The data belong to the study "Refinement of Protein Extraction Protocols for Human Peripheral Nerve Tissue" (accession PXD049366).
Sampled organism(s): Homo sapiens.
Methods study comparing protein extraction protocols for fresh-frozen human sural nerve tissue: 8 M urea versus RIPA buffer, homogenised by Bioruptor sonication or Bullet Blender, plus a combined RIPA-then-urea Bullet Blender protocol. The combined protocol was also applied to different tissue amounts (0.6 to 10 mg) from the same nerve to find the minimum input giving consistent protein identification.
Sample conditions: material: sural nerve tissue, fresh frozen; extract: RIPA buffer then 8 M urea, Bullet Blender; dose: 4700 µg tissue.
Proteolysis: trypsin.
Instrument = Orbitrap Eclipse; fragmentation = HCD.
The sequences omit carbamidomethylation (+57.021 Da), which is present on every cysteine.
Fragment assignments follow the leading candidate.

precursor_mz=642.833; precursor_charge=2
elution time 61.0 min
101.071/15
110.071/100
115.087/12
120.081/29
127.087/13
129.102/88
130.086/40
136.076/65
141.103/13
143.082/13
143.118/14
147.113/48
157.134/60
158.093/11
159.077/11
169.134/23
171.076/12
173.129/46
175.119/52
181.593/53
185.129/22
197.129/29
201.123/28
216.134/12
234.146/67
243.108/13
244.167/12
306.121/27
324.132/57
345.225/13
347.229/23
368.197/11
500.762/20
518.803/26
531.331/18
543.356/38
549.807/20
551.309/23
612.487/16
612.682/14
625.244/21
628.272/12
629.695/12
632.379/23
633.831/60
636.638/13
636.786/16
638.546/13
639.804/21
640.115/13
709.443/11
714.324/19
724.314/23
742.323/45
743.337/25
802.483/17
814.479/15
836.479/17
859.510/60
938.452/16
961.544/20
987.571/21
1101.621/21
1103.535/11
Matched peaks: {"147.113": "y(1)+", "234.146": "y(2)+", "347.229": "y(3)+", "543.356": "y(5)+", "814.479": "y(8)+", "961.544": "y(9)+", "549.807": "y(10)++", "324.132": "b(3)+", "742.323": "b(7)+", "938.452": "b(9)+", "129.102": "y(1)-H2O+", "130.086": "y(1)-NH3+", "216.134": "y(2)-H2O+", "306.121": "b(3)-H2O+", "625.244": "b(6)-H2O+", "724.314": "b(7)-H2O+", "159.077": "a(2)+", "714.324": "a(7)+", "633.831": "parent-H2O++", "110.071": "Imm-H", "120.081": "Imm-F"}
Best hit: EGHFDGVPVISK
Match probability: 99%
PTMs: none
Formula: C58H89N15O18
Calculated monoisotopic mass: 1283.6510 Da
Share of listed intensity explained: 45%
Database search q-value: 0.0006
Organism: Homo sapiens
Measured neutral mass: 1283.651 Da
Order not shown by the fragments: E1-G2, D5-V7, P8-V9